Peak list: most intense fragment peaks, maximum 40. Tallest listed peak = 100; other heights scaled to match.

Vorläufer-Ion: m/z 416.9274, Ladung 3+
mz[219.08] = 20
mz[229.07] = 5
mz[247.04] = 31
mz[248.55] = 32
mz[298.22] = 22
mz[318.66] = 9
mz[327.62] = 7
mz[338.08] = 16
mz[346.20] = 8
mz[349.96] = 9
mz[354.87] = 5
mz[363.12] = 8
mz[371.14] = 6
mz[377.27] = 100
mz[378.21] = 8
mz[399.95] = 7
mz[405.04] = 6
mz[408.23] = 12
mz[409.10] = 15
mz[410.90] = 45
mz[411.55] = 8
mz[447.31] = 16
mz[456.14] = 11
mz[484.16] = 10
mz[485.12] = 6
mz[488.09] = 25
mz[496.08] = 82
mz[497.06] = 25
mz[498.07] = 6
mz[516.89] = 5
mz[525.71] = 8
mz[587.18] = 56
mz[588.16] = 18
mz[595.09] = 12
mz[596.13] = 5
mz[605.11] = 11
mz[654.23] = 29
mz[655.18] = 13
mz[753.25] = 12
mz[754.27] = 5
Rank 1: KLLVSLVSAYR, 99%
Mods: none
Calculated mass: 1247.7602 Da
Cleavages seen: 4 of 10
Precursor neutral mass: 1247.760 Da
Order not shown by the fragments: K1-L6, Y10-R11
What each peak is: 338.08 y2, 409.10 y3, 496.08 y4, 248.55 y4^2, 595.09 y5, 298.22 y5^2, 654.23 b6, 327.62 b6^2, 753.25 b7, 377.27 b7^2, 456.14 b9^2, 318.66 b6-H2O^2, 447.31 b9-H2O^2 or y8^2, 410.90 parent-H2O^3, 497.06 y4 M+1, 596.13 y5 M+1, 655.18 b6 M+1, 754.27 b7 M+1

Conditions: Untargeted LC-MS runs of samples labelled Opuntia (prickly pear cactus), in two groups coded E and EndoR that were acquired on different occasions. Cleaved with trypsin. The data were collected using CID fragmentation. Expect fragment mass errors of up to 0.5 m/z.